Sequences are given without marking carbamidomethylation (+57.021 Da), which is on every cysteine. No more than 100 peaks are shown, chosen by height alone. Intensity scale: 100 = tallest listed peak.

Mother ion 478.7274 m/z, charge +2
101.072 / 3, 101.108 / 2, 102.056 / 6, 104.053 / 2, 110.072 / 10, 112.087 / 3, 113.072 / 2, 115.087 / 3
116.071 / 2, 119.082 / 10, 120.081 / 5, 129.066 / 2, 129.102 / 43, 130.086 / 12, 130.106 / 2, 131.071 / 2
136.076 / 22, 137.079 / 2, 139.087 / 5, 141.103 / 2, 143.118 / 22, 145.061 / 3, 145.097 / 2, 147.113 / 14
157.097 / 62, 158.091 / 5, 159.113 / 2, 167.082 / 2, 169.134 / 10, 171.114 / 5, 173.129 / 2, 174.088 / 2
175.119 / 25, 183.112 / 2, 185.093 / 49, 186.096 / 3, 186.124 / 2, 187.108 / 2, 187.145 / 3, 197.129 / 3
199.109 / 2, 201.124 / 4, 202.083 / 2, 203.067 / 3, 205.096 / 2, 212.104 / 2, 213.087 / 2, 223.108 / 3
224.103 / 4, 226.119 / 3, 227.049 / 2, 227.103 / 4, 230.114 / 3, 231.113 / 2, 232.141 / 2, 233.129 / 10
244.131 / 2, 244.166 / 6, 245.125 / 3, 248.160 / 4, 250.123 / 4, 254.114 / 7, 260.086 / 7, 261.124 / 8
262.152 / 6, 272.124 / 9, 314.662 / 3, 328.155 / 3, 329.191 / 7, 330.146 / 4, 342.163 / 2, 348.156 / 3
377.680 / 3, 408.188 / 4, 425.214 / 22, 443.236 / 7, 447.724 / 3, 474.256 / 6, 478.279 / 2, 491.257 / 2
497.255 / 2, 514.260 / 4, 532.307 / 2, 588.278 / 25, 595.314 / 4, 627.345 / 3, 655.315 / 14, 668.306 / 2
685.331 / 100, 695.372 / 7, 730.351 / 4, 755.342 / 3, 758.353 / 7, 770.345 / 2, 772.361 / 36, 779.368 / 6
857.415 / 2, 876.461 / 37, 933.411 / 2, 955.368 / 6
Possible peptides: {"SPSPYYSR": "confident, 99%"}
Modifications: none
Theoretical neutral mass: 955.4399 Da
Precursor error: +0.3 ppm
Bond coverage: 6 of 7
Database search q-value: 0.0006
Precursor neutral mass: 955.440 Da
Residues whose order the peaks leave open: S1-P2
Labelled peaks:
m/z 175.119: y1 +R
m/z 262.152: y2 +S
m/z 425.214: y3 +Y
m/z 588.278: y4 +Y
m/z 685.331: y5 +P
m/z 772.361: y6 +S
m/z 185.093: b2 +SP
m/z 272.124: b3 +S
m/z 158.091: y1-NH3
m/z 245.125: y2-NH3
m/z 408.188: y3-NH3
m/z 668.306: y5-NH3
m/z 755.342: y6-NH3
m/z 377.680: y6-H2O 2+
m/z 167.082: b2-H2O
m/z 254.114: b3-H2O
m/z 157.097: a2
m/z 244.131: a3
m/z 233.129: int. PY-CO
m/z 261.124: int. PY
m/z 330.146: int. SPY-H2O
m/z 348.156: int. SPY
m/z 112.087: immonium R-NH3
m/z 136.076: immonium Y
m/z 137.079: immonium Y isotope
m/z 186.096: b2 isotope

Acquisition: Sample organism: Homo sapiens. The study maps chromatin-bound STAG1 (SA1) interaction partners in HCT116 cells with and without acute auxin-induced RAD21 (cohesin) degradation. SA1 immunoprecipitations from untreated, auxin-treated, control siRNA and SA1 siRNA cells, plus IgG mock pulldowns, were compared by label-free quantification in three biological replicates. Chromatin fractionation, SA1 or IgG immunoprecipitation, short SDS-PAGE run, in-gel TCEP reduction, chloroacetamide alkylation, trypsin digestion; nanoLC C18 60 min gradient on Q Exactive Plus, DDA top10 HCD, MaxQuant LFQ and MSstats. Recorded for this sample: strain: HCT116 RAD21-mAID-mClover OsTIR1; material: chromatin-bound protein immunoprecipitate. Protein digestion was performed with trypsin. Note that fragments of known charge are reported as if singly charged.